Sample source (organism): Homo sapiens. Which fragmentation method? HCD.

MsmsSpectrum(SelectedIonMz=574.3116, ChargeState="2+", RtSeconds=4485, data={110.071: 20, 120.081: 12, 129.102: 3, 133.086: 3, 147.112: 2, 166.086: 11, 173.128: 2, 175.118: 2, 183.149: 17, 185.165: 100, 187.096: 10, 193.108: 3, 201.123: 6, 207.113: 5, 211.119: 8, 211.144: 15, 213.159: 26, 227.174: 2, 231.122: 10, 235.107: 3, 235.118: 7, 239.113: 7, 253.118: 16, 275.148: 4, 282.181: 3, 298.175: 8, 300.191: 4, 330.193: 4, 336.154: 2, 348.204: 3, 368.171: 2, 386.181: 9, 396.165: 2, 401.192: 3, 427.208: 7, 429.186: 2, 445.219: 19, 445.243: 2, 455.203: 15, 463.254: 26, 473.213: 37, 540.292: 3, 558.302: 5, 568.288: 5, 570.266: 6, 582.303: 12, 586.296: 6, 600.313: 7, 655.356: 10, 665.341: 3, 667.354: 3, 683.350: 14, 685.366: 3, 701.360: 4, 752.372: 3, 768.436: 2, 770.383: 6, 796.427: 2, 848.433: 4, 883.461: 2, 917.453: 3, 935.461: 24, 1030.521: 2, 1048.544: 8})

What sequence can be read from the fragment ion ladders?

Precursor (2+) at m/z 574.3116: neutral mass 1146.609 Da.

y series, read from the C-terminus, beginning at water plus a proton (19.018):
y1 166.086: +147.068 = F
y2 253.118: +87.032 = S
y4 463.254: +210.136 = a mass that would fit L/I + P
y5 600.313: +137.059 = H
y6 701.360: +101.047 = T
y7 848.433: +147.073 = F
y8 935.461: +87.028 = S
y9 1048.544: +113.083 = L/I
From the final y ion to the whole peptide (MH+): 99.07 = V

Stepping through the b ions from the N-terminus, beginning from a proton (1.007):
b2 213.159: +212.152 = a mass that would fit L/I + V
b3 300.191: +87.032 = S
b? 685.366: +385.175 = a stretch that the mass alone does not identify

What the steps support is VLSFTH<210.136>SF; they leave the rest open. I and L are not distinguished.

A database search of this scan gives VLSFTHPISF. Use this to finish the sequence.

Gap 210.136 -> PI (210.137)
The whole peptide comes to 1146.607 Da, against 1146.609 measured.

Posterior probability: 99%
Annotation:
* 110.07 = H immonium
* 120.08 = F immonium
* 166.09 = y1
* 173.13 = internal LS-CO
* 183.15 = internal PI-CO
* 185.17 = a2
* 201.12 = internal LS
* 211.12 = internal TH-CO
* 211.14 = internal PI
* 213.16 = b2
* 235.11 = y2-H2O
* 235.12 = internal HP
* 239.11 = internal TH
* 253.12 = y2
* 282.18 = b3-H2O
* 298.18 = internal PIS
* 300.19 = b3
* 336.15 = internal SFT
* 348.20 = internal HPI
* 368.17 = internal FTH-H2O
* 386.18 = internal FTH
* 445.24 = y4-H2O
* 463.25 = y4
* 473.21 = internal SFTH
* 582.30 = y5-H2O
* 600.31 = y5
* 667.35 = b6-H2O
* 683.35 = y6-H2O
* 685.37 = b6
* 701.36 = y6
* 848.43 = y7
* 917.45 = y8-H2O
* 935.46 = y8
* 1048.54 = y9